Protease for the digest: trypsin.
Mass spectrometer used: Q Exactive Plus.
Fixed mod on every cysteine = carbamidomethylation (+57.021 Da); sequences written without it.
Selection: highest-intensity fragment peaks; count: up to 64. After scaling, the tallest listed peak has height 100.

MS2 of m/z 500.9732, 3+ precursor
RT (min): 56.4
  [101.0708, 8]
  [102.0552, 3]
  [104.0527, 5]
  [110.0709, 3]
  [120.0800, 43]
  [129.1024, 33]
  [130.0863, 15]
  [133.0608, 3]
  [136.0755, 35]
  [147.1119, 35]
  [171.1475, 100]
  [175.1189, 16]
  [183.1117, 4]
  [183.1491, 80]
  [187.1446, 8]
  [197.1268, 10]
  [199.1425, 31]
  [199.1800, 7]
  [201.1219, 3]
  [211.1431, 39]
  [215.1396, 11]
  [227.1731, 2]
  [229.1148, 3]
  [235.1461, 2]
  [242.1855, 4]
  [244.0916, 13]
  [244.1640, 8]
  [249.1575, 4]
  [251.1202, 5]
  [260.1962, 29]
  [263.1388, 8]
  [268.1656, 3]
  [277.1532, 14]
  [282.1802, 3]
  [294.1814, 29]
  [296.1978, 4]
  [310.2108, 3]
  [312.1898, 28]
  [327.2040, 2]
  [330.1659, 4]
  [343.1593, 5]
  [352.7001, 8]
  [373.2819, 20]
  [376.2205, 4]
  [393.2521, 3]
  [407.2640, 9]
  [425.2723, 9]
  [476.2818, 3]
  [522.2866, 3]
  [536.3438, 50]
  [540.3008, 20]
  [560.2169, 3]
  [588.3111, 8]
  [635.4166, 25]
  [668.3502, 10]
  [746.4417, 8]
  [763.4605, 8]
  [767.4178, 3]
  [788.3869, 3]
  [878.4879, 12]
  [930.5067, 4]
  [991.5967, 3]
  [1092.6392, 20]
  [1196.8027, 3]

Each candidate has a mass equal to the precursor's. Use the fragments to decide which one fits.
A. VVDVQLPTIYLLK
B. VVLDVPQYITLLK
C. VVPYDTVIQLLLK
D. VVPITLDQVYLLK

Answer: D

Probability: 0.99
Peak labels: 171.1475 = a2 | 183.1491 = internal PI-28 | 536.3438 = y4 | 211.1431 = internal PI | 136.0755 = Imm-Y | 147.1119 = y1 | 129.1024 = y1-18 | 199.1425 = b2 | 294.1814 = internal PIT-18 | 260.1962 = y2 | 312.1898 = internal PIT | 635.4166 = y5 | 373.2819 = y3 | 540.3008 = internal PITLD | 1092.6392 = y9 | 130.0863 = y1-17 | 277.1532 = internal YL | 244.0916 = internal DQ | 878.4879 = y7 | 215.1396 = internal IT | 197.1268 = internal VP | 763.4605 = y6 | 187.1446 = y3^2 | 101.0708 = Imm-Q | 746.4417 = y6-17 | 263.1388 = internal VY | 343.1593 = internal DQV | 376.2205 = internal VYL | 242.1855 = y2-18 | 296.1978 = b3 | 249.1575 = internal YL-28 | 330.1659 = internal TLD | 991.5967 = y8 | 310.2108 = internal VPI | 235.1461 = internal VY-28